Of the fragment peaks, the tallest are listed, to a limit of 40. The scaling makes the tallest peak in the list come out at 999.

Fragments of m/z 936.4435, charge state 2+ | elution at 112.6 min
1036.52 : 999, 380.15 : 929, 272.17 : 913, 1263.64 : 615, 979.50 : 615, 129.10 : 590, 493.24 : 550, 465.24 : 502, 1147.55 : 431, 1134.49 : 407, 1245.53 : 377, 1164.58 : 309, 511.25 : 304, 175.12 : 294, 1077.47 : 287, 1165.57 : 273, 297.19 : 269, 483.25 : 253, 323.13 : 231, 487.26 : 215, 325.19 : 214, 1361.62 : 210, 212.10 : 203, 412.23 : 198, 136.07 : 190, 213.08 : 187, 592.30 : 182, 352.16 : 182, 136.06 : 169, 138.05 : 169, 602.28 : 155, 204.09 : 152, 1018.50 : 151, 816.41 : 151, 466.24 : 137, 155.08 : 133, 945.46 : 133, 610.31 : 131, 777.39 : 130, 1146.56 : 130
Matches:
1. EGPGGIVQGPPMLEAS[+79.9663]PR (0.90)
Molecular formula: C77H127N22O28PS; Mass error: +4.1 ppm; Matched intensity: 67%; Bond coverage: 6 of 17; Species: Rattus norvegicus; Order not fixed by the main ion series: E1-I6, P10-S16
Peak identities:
1036.52 : 999 y10-98, 380.15 : 929 b5-18, 272.17 : 913 y2, 1263.64 : 615 y12-98, 979.50 : 615 y9-98, 129.10 : 590 ?, 493.24 : 550 b6-18, 465.24 : 502 ?, 1147.55 : 431 ?, 1134.49 : 407 y10, 1245.53 : 377 y11-17, 1164.58 : 309 y11-98, 511.25 : 304 b6, 175.12 : 294 y1, 1077.47 : 287 y9, 1165.57 : 273 ?, 297.19 : 269 ?, 483.25 : 253 a6, 323.13 : 231 b4-18, 487.26 : 215 ?, 325.19 : 214 internal-PGGI, 1361.62 : 210 y12, 212.10 : 203 internal-GPG, 412.23 : 198 y4-98, 136.07 : 190 ?, 213.08 : 187 ?, 592.30 : 182 b7-18, 352.16 : 182 ?, 136.06 : 169 ?, 138.05 : 169 ?, 602.28 : 155 ?, 204.09 : 152 ?, 1018.50 : 151 ?, 816.41 : 151 ?, 466.24 : 137 ?, 155.08 : 133 internal-GP, 945.46 : 133 ?, 610.31 : 131 b7, 777.39 : 130 b9-18, 1146.56 : 130 ?

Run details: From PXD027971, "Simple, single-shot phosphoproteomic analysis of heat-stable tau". The study's record names Macaca mulatta and Rattus norvegicus. Digestion of the proteins employed trypsin. Mass spectrometer used: Q Exactive.